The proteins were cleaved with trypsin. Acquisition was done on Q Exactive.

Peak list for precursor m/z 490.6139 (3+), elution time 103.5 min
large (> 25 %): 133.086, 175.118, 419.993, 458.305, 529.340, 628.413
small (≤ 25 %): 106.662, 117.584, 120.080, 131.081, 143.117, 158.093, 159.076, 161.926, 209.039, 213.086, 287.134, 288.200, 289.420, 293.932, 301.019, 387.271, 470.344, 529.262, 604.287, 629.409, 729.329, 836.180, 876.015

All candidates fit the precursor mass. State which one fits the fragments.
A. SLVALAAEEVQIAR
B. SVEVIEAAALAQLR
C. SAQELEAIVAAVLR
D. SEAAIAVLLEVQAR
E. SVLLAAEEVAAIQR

Final answer: C, SAQELEAIVAAVLR.

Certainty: 99%
Peaks accounted for:
m/z 131.08: a(2)
m/z 158.09: y(1)-NH3
m/z 159.08: b(2)
m/z 175.12: y(1)
m/z 287.13: b(3)
m/z 288.20: y(2)
m/z 387.27: y(3)
m/z 458.31: y(4)
m/z 529.26: b(5)
m/z 529.34: y(5)
m/z 628.41: y(6)